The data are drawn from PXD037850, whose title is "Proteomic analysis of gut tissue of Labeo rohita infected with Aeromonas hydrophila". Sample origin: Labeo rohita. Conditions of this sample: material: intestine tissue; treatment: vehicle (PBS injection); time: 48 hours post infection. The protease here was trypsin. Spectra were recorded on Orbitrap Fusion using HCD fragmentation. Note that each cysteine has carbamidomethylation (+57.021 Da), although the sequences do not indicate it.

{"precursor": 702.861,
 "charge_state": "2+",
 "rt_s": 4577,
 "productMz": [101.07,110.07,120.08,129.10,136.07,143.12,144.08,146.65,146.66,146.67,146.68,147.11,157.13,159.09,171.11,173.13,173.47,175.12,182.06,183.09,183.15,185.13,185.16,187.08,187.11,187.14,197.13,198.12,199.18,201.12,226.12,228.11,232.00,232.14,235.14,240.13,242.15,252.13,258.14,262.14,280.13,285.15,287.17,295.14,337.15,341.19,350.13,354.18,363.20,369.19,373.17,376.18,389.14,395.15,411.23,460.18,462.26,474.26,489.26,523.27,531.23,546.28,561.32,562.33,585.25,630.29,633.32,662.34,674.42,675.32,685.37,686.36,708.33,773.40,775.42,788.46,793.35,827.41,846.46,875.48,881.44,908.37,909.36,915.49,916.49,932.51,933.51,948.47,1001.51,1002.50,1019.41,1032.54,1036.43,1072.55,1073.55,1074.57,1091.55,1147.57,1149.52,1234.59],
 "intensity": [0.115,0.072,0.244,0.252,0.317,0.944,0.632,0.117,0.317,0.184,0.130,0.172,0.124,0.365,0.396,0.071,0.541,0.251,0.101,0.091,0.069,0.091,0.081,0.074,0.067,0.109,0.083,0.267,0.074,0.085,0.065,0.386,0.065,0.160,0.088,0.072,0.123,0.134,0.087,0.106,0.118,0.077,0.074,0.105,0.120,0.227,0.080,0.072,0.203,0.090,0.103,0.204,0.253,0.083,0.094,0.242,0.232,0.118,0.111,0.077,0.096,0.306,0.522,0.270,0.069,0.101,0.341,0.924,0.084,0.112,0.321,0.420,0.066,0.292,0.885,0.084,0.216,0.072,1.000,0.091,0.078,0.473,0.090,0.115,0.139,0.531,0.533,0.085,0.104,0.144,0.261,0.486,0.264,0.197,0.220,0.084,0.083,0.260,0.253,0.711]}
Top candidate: AVSDWAITSLEGR
Reliability: 99%
Chemical formula: C61H97N17O21
Calculated monoisotopic mass: 1403.7045 Da
Matched intensity: 34%
Bond coverage: 9 of 12
Fragment assignments:
- a2, 143.12
- imm W, 159.09
- b2, 171.11
- y1, 175.12
- y2, 232.14
- b3-H2O, 240.13
- b3, 258.14
- b4, 373.17
- internal-SDW, 389.14
- internal-SDWA, 460.18
- y4, 474.26
- b6, 630.29
- y6, 662.34
- y7, 775.42
- y8, 846.46
- y9, 1032.54
- y10, 1147.57
- y11, 1234.59
Probably co-isolated: KTESIDVLDAVGSNIVVSTR [z=3] - y3 363.20, y4 462.26, b7 773.40, y7 788.46, y8 875.48, y9 932.51, b9 1001.51, b10 1072.55